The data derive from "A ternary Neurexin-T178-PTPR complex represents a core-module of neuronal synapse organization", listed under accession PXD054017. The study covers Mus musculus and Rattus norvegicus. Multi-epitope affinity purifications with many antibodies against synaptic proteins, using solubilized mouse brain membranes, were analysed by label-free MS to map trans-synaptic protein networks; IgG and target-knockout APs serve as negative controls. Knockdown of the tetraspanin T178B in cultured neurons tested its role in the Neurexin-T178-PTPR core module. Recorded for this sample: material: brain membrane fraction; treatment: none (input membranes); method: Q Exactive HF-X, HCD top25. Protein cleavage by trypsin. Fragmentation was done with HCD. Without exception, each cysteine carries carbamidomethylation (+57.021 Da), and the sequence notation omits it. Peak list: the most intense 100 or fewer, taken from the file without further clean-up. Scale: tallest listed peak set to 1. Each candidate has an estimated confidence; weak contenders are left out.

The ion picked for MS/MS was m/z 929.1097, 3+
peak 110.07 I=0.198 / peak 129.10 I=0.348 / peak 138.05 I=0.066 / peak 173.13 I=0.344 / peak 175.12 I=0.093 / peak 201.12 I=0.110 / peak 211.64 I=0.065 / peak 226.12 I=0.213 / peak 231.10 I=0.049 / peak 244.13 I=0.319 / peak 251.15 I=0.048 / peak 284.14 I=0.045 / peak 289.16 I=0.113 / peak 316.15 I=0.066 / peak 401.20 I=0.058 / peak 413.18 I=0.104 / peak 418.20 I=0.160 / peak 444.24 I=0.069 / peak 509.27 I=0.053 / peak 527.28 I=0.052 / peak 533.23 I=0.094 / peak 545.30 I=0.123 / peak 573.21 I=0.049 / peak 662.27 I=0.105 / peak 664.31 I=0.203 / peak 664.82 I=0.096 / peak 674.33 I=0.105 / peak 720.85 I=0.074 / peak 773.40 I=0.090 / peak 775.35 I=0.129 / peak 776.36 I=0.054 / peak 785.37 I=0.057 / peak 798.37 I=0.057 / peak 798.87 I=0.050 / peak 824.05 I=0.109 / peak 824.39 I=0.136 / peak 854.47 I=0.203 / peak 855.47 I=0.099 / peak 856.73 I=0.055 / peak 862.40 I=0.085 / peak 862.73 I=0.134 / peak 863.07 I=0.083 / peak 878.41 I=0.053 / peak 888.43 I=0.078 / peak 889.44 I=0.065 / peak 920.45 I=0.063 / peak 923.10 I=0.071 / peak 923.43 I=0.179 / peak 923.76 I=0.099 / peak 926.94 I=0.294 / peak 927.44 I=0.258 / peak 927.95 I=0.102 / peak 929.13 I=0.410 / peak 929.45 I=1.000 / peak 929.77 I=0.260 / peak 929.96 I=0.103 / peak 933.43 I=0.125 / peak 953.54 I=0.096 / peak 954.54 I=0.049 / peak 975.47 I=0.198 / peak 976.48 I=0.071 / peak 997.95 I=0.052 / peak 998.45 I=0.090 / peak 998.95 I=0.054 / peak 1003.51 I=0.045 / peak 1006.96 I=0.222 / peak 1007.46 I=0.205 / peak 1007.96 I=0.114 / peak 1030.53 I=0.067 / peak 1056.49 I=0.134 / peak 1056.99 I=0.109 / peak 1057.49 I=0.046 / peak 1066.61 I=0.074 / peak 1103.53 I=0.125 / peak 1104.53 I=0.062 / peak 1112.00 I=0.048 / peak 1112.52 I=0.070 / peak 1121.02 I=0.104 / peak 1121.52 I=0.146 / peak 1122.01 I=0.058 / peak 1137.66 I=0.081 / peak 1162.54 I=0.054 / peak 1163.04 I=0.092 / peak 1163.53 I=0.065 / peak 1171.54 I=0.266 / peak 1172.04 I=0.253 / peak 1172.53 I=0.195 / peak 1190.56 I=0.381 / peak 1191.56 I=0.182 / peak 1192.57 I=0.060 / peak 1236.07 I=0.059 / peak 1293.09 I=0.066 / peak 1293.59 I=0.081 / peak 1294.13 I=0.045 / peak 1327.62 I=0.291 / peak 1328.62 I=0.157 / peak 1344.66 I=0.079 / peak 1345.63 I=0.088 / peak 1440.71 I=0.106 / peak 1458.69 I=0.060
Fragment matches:
ion	m/z
y1	175.12
y2	289.16
y3	418.20
y4	533.23
y5	662.27
y6	775.35
y7	888.43
y8	975.47
y9	1103.53
y10	1190.56
y11	1327.62
y11^2	664.31
y12	1440.71
y12^2	720.85
y13^2	785.37
y14^2	878.41
y15^2	926.94
y16^2	1006.96
y17^2	1056.49
y18^2	1121.02
y19^2	1171.54
y20^3	824.05
y21^2	1293.09
y21^3	862.40
b2	201.12
b3	316.15
b4	444.24
b5	545.30
b6	674.33
b7	773.40
b8	933.43
b11	1345.63
b12	1458.69
b13^2	798.37
y16-H2O^2	997.95
y16-NH3^2	998.45
y18-H2O^2	1112.00
y18-NH3^2	1112.52
y19-H2O^2	1162.54
y19-NH3^2	1163.04
b5-H2O	527.28
a2	173.13
p-H2O^3	923.10
p-NH3^3	923.43
int. TE	231.10
int. DK	244.13
int. IH	251.15
int. PW	284.14
int. PWE	413.18
int. CPWE	573.21
Imm-H	110.07
y11^2 M+1	664.82
y6 M+1	776.36
b13^2 M+1	798.87
y20^3 M+1	824.39
y21^3 M+1	862.73
y21^3 M+2	863.07
y7 M+1	889.44
p-NH3^3 M+1	923.76
y15^2 M+1	927.44
y15^2 M+2	927.95
y8 M+1	976.48
y16-NH3^2 M+1	998.95
y16^2 M+1	1007.46
y16^2 M+2	1007.96
y17^2 M+1	1056.99
y17^2 M+2	1057.49
y9 M+1	1104.53
y18^2 M+1	1121.52
y18^2 M+2	1122.01
y19-NH3^2 M+1	1163.53
y19^2 M+1	1172.04
y19^2 M+2	1172.53
y10 M+1	1191.56
y10 M+2	1192.57
y21^2 M+1	1293.59
y11 M+1	1328.62
Sequence: SIDKTEVCPWEIHSQSLLEDENR (secure)
PTMs: only the fixed ones | Precursor mass error: +1.7 ppm | Matched intensity: 72% | Backbone bonds with an ion: 21 of 22 | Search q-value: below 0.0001 | Organism: Mus musculus | Precursor neutral mass: 2784.307 Da | Residues the ladder does not order: S1-I2